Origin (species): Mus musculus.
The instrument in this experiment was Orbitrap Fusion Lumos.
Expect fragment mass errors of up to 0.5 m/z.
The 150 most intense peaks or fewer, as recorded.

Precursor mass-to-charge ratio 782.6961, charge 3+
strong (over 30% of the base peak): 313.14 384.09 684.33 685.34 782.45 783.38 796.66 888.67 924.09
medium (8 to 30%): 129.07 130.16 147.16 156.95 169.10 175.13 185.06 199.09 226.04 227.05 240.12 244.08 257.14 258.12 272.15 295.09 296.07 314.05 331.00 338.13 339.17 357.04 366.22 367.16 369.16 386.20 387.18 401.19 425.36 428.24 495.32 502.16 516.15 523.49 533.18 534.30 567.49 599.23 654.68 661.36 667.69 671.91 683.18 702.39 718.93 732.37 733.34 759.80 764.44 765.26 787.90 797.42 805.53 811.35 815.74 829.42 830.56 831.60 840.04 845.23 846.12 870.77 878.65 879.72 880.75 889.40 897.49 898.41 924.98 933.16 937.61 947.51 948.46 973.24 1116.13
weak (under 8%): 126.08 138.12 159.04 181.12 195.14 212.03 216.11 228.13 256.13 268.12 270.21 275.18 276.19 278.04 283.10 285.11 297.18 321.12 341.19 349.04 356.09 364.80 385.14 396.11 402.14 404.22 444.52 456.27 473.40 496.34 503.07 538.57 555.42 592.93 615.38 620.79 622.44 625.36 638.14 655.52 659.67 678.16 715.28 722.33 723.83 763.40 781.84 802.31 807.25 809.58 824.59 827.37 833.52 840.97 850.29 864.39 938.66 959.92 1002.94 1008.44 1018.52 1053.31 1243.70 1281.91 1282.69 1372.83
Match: ENSAAPSPGRPQSAS[+79.9663]PAKEEQK
Conf.: moderate, 80%
Alternative assignments: ENSAAPS[+79.9663]PGRPQSASPAKEEQK (very low, 15%)
From protein: Paralemmin-1 (Palm, Q9Z0P4)
What each peak is (best match): y1 at 147.16, a2 at 216.11, b2-H2O at 226.04, b2 at 244.08, y2-H2O at 257.14, y2 at 275.18, b3-H2O at 313.14, b3 at 331.00, b4-H2O at 384.09, y3-H2O at 386.20, y3 at 404.22, b5 at 473.40, y4 at 533.18, y5 at 661.36, y6 at 732.37, y15-H3PO4++ or y14++ at 796.66, b9 at 811.35, y7 at 829.42, y7 isotope at 830.56, y16-H3PO4++ at 840.04, y16++ at 889.40, y18-H3PO4++ at 924.09, y17++ at 937.61, y18++ at 973.24, y19++ at 1008.44